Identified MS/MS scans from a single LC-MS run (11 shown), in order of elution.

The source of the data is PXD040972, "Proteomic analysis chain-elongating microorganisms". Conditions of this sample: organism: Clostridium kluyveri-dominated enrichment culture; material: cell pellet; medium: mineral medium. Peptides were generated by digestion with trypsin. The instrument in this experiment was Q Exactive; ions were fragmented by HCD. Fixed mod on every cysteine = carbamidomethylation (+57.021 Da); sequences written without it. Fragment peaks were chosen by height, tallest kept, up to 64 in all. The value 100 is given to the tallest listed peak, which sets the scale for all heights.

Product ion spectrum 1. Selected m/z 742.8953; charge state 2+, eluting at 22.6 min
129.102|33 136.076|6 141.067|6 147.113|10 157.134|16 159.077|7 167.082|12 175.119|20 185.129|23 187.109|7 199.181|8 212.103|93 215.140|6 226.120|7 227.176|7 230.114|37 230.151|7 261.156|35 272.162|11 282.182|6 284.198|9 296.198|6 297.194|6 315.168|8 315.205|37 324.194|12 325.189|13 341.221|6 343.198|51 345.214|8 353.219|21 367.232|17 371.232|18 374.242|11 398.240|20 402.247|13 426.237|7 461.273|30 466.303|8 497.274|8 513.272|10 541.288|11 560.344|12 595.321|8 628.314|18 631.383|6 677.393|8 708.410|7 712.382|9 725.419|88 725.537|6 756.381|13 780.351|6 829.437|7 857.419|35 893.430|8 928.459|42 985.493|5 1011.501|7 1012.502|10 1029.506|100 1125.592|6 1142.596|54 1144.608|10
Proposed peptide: ASAIITATQSGHTAR - near certain
Theoretical neutral mass: 1483.7743 Da
Order not shown by the fragments: A1-S2, G11-A14
Marked peaks: 1029.506 y_10, 212.103 b_3-H2O, 1142.596 y_11, 343.198 b_4, 928.459 y_9, 230.114 b_3, 315.205 a_4, 857.419 y_8, 185.129 internal-AI, 175.119 y_1, 628.314 y_6, 157.134 internal-AI-CO, 756.381 y_7, 325.189 b_4-H2O, 541.288 y_5, 272.162 internal-SAI, 199.181 internal-II-CO, 1011.501 y_10-H2O, 159.077 b_2, 227.176 internal-II, 141.067 b_2-H2O, 215.140 internal-IT

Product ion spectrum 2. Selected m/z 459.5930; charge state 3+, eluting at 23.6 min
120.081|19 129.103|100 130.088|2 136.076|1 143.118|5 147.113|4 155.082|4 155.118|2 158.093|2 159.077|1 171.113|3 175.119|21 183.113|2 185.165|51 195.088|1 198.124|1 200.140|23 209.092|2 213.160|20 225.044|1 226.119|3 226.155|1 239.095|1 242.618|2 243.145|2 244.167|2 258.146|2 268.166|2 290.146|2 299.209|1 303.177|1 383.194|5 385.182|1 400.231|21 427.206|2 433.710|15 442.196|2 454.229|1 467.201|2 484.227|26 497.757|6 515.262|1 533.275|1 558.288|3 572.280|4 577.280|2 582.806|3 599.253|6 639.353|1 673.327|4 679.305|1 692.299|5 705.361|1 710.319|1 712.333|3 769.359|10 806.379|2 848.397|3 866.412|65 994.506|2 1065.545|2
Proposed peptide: VLVAKPGLDGHDR - near certain
Theoretical neutral mass: 1375.7572 Da
Order not shown by the fragments: none
Marked peaks: 866.412 y_8, 185.165 a_2, 484.227 y_4, 200.140 internal-AK, 175.119 y_1, 213.160 b_2, 433.710 y_8²⁺, 769.359 y_7, 497.757 y_9²⁺, 599.253 y_5, 383.194 internal-PGLD, 143.118 internal-VA-CO, 155.082 internal-PG, 848.397 y_8-H2O, 582.806 y_11²⁺, 171.113 internal-VA, 712.333 y_6, 290.146 y_2, 994.506 y_9, 1065.545 y_10, 268.166 internal-PGL, 158.093 y_1-NH3, 242.618 y_4²⁺, 427.206 y_3, 467.201 y_4-NH3, 533.275 y_10²⁺, 299.209 internal-VAK, 639.353 y_12²⁺, 226.155 internal-KP, 385.182 y_7²⁺, 195.088 internal-GH
Further peaks fit a co-eluting peptide: NKTDVFTGDPQR (3+, m/z 459.90): 243.145 b_2, 303.177 y_2, 400.231 y_3, 558.288 b_5, 572.280 y_5, 673.327 y_6, 705.361 b_6

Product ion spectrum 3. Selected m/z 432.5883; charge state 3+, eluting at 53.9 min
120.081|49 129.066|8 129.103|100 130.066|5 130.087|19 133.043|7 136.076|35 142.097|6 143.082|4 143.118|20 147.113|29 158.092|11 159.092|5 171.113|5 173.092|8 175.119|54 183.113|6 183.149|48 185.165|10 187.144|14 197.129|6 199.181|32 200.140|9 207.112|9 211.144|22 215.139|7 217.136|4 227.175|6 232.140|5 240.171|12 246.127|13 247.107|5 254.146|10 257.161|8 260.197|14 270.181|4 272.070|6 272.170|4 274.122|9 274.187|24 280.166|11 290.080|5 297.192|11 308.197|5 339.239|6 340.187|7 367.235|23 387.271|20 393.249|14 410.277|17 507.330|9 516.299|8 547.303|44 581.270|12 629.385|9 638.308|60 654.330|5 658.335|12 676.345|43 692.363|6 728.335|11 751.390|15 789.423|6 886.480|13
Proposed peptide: AKPLPIECIVR - near certain
Theoretical neutral mass: 1294.7431 Da
Order not shown by the fragments: A1-K2
Marked peaks: 175.119 y_1, 547.303 y_4, 676.345 y_5, 274.187 y_2, 387.271 y_3, 410.277 b_4, 393.249 b_4-NH3, 886.480 y_7, 658.335 y_5-H2O, 280.166 b_3-NH3, 297.192 b_3, 158.092 y_1-NH3, 200.140 b_2, 507.330 b_5, 257.161 y_2-NH3, 340.187 internal-PIE, 133.043 Imm-C(cam), 789.423 y_6, 197.129 b_4-NH3²⁺, 183.113 b_2-NH3, 339.239 internal-KPL, 308.197 internal-PLP

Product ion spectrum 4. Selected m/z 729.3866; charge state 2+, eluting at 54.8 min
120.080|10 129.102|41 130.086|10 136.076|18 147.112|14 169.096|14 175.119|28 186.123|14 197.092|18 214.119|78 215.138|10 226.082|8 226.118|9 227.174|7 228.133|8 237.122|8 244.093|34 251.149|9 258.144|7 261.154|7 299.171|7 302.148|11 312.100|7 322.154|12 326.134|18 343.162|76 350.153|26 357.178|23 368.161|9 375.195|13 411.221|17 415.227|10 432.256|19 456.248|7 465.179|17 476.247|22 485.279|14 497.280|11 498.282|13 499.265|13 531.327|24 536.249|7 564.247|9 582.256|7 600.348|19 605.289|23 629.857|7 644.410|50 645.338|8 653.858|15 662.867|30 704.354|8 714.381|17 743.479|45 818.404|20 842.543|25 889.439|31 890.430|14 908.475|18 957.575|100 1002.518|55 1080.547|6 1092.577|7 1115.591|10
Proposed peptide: VNEILANVETGGNK - near certain
Theoretical neutral mass: 1456.7522 Da
Order not shown by the fragments: V1-N2
Marked peaks: 214.119 b_2, 343.162 b_3, 1002.518 y_10, 129.102 y_1-H2O, 889.439 y_9, 605.289 y_6, 357.178 internal-NEI, 476.247 y_5, 818.404 y_8, 197.092 b_2-NH3, 326.134 b_3-NH3, 186.123 a_2, 147.112 y_1, 375.195 y_4, 1115.591 y_11, 130.086 y_1-NH3, 704.354 y_7, 456.248 b_4, 299.171 internal-LAN, 261.154 y_2

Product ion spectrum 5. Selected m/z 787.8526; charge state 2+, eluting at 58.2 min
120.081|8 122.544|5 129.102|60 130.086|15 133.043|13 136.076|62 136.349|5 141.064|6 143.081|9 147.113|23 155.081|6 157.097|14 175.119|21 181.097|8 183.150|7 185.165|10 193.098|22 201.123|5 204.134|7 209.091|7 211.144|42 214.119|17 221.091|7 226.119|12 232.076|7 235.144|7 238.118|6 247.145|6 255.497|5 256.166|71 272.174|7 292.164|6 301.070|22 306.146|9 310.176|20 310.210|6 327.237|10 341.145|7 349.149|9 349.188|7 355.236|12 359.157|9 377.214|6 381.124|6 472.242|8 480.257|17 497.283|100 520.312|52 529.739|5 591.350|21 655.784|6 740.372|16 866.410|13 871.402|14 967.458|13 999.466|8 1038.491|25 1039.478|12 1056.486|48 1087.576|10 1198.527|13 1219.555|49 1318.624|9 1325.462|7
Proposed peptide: GVGYCATCDAPLYK - near certain
Theoretical neutral mass: 1573.6905 Da
Order not shown by the fragments: G1-V2, C8-D9, P11-L12
Marked peaks: 136.076 Imm-Y, 129.102 a_2, 520.312 y_4, 1038.491 y_9, 147.113 y_1, 591.350 y_5, 310.176 y_2, 214.119 b_3, 130.086 y_1-NH3, 157.097 b_2, 133.043 Imm-C(cam), 967.458 y_8, 1198.527 y_10, 866.410 y_7, 292.164 y_2-H2O, 381.124 internal-GYC

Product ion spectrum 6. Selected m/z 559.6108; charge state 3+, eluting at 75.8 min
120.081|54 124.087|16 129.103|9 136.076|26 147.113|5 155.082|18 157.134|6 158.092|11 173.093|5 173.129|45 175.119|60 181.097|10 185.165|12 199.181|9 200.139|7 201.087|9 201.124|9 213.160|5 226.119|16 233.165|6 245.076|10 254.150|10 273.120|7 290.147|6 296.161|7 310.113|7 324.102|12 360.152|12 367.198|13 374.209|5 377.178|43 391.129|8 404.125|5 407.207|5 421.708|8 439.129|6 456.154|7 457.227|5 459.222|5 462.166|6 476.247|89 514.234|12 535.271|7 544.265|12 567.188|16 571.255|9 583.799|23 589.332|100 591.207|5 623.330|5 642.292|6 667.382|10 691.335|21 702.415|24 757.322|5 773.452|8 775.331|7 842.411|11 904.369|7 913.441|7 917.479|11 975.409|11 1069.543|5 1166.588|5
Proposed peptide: EALAM(+15.99)GADEAILVSDR - near certain
Theoretical neutral mass: 1675.8087 Da
Order not shown by the fragments: E1-A2, L3-D8
Marked peaks: 589.332 y_5, 476.247 y_4, 175.119 y_1, 377.178 y_3, 702.415 y_6, 367.198 b_4-H2O, 185.165 internal-LV-CO, 360.152 y_3-NH3, 514.234 b_5-H2O, 158.092 y_1-NH3, 975.409 b_10, 245.076 internal-DE, 571.255 b_6-H2O, 201.087 b_2, 391.129 internal-M(+15.99)GAD, 773.452 y_7, 296.161 b_3-H2O, 775.331 b_8, 904.369 b_9, 273.120 y_2-NH3, 642.292 b_7-H2O, 290.147 y_2, 173.093 a_2, 213.160 internal-LV, 459.222 y_4-NH3, 757.322 b_8-H2O

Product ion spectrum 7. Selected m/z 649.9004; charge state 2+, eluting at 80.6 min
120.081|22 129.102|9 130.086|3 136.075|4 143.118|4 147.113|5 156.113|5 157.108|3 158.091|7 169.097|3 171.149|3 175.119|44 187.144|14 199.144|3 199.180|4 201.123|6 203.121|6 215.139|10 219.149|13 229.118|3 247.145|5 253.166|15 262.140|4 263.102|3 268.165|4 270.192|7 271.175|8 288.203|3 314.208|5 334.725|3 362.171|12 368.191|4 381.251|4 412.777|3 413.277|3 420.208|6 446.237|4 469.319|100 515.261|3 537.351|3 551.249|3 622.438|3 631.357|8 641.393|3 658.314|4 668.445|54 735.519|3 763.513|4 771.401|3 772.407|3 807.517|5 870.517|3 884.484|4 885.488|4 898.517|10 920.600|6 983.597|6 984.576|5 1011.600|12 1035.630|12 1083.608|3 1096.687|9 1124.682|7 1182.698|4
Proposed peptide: VFDLRPAVIIR - near certain
Theoretical neutral mass: 1297.7870 Da
Order not shown by the fragments: V1-F2, P6-V8
Marked peaks: 469.319 y_8²⁺, 668.445 y_6, 175.119 y_1, 120.081 Imm-F, 219.149 a_2, 362.171 b_3, 1011.600 b_9, 1035.630 y_9-NH3, 898.517 b_8, 1096.687 a_10, 631.357 b_5, 271.175 y_2-NH3, 1124.682 b_10, 270.192 y_2-H2O, 158.091 y_1-NH3, 201.123 internal-DL-CO, 920.600 y_8-NH3, 247.145 b_2, 807.517 y_7-NH3, 268.165 internal-PAV, 1182.698 y_10-NH3, 381.251 internal-PAVI, 334.725 y_6²⁺, 413.277 y_7²⁺ iso1, 412.777 y_7²⁺, 870.517 a_8, 229.118 internal-DL, 169.097 internal-PA, 263.102 internal-FD, 641.393 p-NH3²⁺, 288.203 y_2, 157.108 y_1-H2O

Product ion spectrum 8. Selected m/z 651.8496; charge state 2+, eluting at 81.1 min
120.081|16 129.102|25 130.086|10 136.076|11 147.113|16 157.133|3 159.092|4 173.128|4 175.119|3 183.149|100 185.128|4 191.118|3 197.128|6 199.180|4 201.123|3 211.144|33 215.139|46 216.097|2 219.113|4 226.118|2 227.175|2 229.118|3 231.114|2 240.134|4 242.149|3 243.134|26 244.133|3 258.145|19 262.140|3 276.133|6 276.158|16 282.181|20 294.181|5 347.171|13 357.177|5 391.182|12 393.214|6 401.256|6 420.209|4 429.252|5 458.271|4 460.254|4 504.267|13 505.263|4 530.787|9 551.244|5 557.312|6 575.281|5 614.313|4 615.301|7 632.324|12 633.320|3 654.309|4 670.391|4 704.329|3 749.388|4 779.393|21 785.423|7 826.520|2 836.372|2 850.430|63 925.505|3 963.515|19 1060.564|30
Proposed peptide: IEPIAFQLDEK - near certain
Theoretical neutral mass: 1301.6867 Da
Order not shown by the fragments: I1-E2
Marked peaks: 183.149 internal-PI-CO, 850.430 y_7, 215.139 a_2, 211.144 internal-PI, 1060.564 y_9, 243.134 b_2, 129.102 y_1-H2O, 779.393 y_6, 282.181 internal-PIA, 258.145 y_2-H2O, 963.515 y_8, 147.113 y_1, 120.081 Imm-F, 276.158 y_2, 347.171 internal-AFQ, 504.267 y_4, 632.324 y_5, 391.182 y_3, 130.086 y_1-NH3, 530.787 y_9²⁺, 615.301 y_5-NH3, 557.312 internal-PIAFQ, 276.133 internal-FQ, 357.177 internal-QLD, 429.252 internal-PIAF, 670.391 internal-PIAFQL, 460.254 internal-IAFQ, 185.128 internal-IA, 219.113 internal-AF, 614.313 y_5-H2O, 157.133 internal-IA-CO, 201.123 internal-LD-CO, 191.118 internal-AF-CO, 229.118 internal-LD, 242.149 internal-QL

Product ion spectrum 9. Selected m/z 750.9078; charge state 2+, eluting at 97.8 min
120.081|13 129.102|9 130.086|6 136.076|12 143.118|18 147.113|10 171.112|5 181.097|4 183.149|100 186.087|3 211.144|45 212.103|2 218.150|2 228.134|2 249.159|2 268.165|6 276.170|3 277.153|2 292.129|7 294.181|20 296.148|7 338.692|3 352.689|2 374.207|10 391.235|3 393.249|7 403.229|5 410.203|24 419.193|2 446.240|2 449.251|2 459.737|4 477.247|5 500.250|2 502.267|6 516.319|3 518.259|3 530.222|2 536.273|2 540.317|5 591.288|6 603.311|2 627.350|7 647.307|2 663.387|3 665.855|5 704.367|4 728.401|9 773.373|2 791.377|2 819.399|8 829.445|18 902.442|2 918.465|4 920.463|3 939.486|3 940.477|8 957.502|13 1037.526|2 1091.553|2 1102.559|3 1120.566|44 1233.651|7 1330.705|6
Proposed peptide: AVPIYQTTSFVFK - near certain
Theoretical neutral mass: 1499.8024 Da
Order not shown by the fragments: A1-V2
Marked peaks: 183.149 internal-PI-CO, 211.144 internal-PI, 1120.566 y_9, 294.181 y_2, 143.118 a_2, 829.445 y_7, 957.502 y_8, 120.081 Imm-F, 136.076 Imm-Y, 374.207 internal-PIY, 147.113 y_1, 129.102 y_1-H2O, 728.401 y_6, 940.477 y_8-NH3, 1233.651 y_10, 393.249 y_3, 292.129 internal-YQ, 627.350 y_5, 502.267 internal-PIYQ, 130.086 y_1-NH3, 1330.705 y_11, 268.165 b_3, 665.855 y_11²⁺, 540.317 y_4, 171.112 b_2, 939.486 y_8-H2O, 1102.559 y_9-H2O, 276.170 y_2-H2O, 603.311 internal-PIYQT, 277.153 y_2-NH3

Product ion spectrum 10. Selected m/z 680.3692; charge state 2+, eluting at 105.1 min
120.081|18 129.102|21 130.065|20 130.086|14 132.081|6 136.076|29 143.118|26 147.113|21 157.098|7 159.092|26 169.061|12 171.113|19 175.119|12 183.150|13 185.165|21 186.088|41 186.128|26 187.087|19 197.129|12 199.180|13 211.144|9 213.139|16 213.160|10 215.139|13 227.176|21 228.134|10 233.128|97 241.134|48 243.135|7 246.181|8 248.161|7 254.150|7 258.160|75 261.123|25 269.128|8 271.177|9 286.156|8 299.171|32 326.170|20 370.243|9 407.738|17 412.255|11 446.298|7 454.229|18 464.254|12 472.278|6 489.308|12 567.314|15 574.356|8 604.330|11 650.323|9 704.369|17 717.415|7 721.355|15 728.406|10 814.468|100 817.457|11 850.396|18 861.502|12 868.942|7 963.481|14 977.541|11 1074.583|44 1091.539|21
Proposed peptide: WVPYPLDQLTK - near certain
Theoretical neutral mass: 1358.7234 Da
Order not shown by the fragments: W1-V2, Q8-L9
Marked peaks: 814.468 y_7, 258.160 a_2, 1074.583 y_9, 136.076 Imm-Y, 159.092 Imm-W, 129.102 y_1-H2O, 147.113 y_1, 326.170 internal-PLD, 454.229 internal-PLDQ, 407.738 y_7²⁺, 567.314 internal-PLDQL, 130.086 y_1-NH3, 489.308 y_4, 977.541 y_8, 604.330 y_5, 286.156 b_2, 248.161 y_2, 717.415 y_6, 472.278 y_4-NH3

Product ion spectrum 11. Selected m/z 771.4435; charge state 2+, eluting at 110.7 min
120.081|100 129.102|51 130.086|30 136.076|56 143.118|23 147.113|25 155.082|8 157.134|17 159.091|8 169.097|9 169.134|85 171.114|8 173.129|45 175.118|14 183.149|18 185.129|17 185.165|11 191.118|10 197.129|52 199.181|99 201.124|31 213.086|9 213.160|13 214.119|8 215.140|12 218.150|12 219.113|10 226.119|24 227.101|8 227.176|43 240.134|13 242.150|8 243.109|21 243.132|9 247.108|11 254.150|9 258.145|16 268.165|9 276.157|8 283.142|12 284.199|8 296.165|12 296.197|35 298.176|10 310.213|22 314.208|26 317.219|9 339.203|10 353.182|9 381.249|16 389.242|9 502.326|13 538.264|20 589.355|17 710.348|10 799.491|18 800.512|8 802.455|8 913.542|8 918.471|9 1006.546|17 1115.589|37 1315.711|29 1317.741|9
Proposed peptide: IISISDNPLSLIEK - near certain
Theoretical neutral mass: 1540.8712 Da
Order not shown by the fragments: S5-D6, P8-L9
Marked peaks: 199.181 a_2, 129.102 y_1-H2O, 227.176 b_2, 1115.589 y_10, 296.197 b_3-H2O, 130.086 y_1-NH3, 1315.711 y_12, 314.208 b_3, 147.113 y_1, 799.491 y_7, 589.355 y_5, 258.145 y_2-H2O, 502.326 y_4, 298.176 internal-PLS, 389.242 y_3, 913.542 y_8, 276.157 y_2